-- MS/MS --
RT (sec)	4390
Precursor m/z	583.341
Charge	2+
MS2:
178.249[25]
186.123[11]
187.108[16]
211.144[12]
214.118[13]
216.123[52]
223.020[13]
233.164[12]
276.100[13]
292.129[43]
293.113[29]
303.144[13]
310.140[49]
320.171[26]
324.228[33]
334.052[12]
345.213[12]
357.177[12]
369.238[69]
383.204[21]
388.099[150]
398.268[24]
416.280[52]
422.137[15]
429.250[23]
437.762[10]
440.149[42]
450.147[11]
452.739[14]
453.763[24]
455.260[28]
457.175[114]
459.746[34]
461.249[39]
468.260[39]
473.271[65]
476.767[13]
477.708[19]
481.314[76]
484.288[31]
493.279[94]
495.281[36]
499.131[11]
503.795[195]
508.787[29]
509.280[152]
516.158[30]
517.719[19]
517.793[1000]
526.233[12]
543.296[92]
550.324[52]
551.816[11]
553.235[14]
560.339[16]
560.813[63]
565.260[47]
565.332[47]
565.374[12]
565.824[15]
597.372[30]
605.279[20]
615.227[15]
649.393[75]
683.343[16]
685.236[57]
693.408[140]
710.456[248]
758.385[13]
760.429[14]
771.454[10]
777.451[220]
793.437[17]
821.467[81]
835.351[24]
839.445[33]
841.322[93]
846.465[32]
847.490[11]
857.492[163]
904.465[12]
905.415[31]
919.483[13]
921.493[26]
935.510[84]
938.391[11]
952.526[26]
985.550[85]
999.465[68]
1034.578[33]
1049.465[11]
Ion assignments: 303.144 [b2-17]; 320.171 [b2]; 345.213 [y3]; 455.260 [y4-18]; 459.746 [b7-17(2+)]; 468.260 [b7(2+)]; 473.271 [y4]; 508.787 [b8-18(2+)]; 509.280 [b8-17(2+)]; 517.793 [b8(2+)]; 693.408 [b5]; 821.467 [b6]; 935.510 [b7]; 1034.578 [b8]
Best match: YRFLIQNVL (0.99)
Mods: none; Monoisotopic mass: 1164.6655 Da; Bond coverage: 5 of 8; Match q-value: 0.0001
Likely interfering peptide: DVIRLIM[Oxidation]QY, charge 2, m/z 583.82; its peaks: 310.140 [y2]; 457.175 [y3]; 484.288 [b4]; 597.372 [b5]; 683.343 [y5]; 710.456 [b6]; 839.445 [y6]; 857.492 [b7]; 952.526 [y7]; 985.550 [b8]

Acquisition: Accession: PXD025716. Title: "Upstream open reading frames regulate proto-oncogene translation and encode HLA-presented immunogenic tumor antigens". Organism: Homo sapiens. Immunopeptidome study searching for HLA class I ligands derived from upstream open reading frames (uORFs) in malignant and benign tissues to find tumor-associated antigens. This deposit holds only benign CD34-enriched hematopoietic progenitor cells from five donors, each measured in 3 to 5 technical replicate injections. Recorded for this sample: material: CD34-enriched hematopoietic progenitor cells from mobilized blood; clinical group: benign (no hematological malignancy); extract: HLA class I peptides (W6/32 immunoaffinity); method: nano-LC-MS/MS, Orbitrap Fusion Lumos, CID, positive. Enzyme field: none; sample not digested. Fragmented using CID.